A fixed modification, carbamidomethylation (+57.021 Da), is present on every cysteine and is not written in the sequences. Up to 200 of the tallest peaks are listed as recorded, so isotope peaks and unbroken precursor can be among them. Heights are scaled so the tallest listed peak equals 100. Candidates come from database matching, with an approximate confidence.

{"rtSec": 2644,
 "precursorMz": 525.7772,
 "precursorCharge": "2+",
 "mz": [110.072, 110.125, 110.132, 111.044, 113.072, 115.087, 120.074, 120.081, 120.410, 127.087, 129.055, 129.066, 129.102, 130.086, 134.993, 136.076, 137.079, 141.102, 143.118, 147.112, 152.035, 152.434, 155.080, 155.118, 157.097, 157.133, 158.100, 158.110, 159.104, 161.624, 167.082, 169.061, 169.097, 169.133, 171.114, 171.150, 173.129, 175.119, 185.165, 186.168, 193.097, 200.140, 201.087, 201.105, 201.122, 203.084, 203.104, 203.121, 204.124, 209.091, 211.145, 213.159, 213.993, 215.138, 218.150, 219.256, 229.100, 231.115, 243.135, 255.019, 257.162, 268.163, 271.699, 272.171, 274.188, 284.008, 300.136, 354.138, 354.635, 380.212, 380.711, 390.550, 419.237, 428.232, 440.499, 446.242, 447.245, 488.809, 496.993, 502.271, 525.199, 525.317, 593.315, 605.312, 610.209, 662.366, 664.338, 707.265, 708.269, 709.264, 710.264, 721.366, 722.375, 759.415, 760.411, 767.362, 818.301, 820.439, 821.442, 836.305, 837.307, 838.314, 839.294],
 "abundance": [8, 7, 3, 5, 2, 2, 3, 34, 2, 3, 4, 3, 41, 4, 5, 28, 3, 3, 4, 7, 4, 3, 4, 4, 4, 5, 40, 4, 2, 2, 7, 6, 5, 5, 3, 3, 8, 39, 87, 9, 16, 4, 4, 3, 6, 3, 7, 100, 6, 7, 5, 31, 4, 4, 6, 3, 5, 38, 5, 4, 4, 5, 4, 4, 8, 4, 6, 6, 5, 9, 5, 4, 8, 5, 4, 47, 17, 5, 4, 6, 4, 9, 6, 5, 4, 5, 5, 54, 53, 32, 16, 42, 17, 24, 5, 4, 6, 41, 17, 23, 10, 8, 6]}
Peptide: MVVGAFPMAK, 99%
Modified residues: none | Formula: C48H79N11O11S2 | Calculated monoisotopic mass: 1049.5402 Da | Error: -0.3 ppm | Explained intensity: 37% | Backbone bonds with an ion: 7 of 9 | From protein: Optic atrophy 3 protein (OPA3, Q9H6K4) | Position in protein: 1-10 | Organism: Homo sapiens
Assigned peaks:
mz,ion
120.081,imm(F)
129.102,y1-H2O
130.086,y1-NH3
147.112,y1
200.140,y2-H2O
201.122,y2-NH3
203.121,a2
204.124,a2 iso1
218.150,y2
231.115,b2
300.136,int. PMA
428.232,y4-H2O
446.242,y4
447.245,y4 iso1
593.315,y5
605.312,b6
664.338,y6
721.366,y7
722.375,y7 iso1
820.439,y8
821.442,y8 iso1

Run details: Organism(s): Homo sapiens. Digestion of the proteins employed trypsin. Fragmentation technique: HCD.